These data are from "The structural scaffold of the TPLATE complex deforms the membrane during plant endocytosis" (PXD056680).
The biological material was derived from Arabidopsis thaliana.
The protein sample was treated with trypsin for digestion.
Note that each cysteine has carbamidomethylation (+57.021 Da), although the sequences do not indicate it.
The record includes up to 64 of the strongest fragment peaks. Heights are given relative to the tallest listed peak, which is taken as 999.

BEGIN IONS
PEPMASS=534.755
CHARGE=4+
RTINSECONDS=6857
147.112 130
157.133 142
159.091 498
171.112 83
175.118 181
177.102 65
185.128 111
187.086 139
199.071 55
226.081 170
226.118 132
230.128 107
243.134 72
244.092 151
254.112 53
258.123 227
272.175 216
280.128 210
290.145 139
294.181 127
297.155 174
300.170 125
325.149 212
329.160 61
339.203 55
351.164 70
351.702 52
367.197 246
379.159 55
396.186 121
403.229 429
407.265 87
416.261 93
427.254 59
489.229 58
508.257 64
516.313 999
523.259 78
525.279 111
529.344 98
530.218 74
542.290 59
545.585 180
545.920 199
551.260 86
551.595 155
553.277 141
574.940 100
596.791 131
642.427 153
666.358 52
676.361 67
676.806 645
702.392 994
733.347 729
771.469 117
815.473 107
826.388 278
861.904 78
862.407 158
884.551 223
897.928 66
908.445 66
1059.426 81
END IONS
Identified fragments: 147.112 = y1+ +K; 294.181 = y2+ +F; 407.265 = y3+ +L; 908.445 = y7+; 523.259 = y8++ +H; 596.791 = y9++ +F; 676.806 = y10++ +C; 733.347 = y11++ +I; 489.229 = y11+++; 826.388 = y12++ +W; 551.260 = y12+++; 861.904 = y13++ +A; 574.940 = y13+++; 244.092 = b2+ +EN; 226.081 = b2-H2O+; 325.149 = b3-H2O+; 396.186 = b4-H2O+; 329.160 = internal-AAW; 159.091 = imm(W); 551.595 = y12+++ 13C; 862.407 = y13++ 13C
Proposed peptide: ENVAAWICFHDRDDLFK
P(correct): 0.99
Modified residues: only the fixed ones
Formula: C96H138N26O28S
Monoisotopic mass: 2134.9895 Da
Backbone bonds with an ion: 11 of 16
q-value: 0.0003
Observed mass: 2134.991 Da
Residues whose order the peaks leave open: E1-N2, V3-A4, D11-D14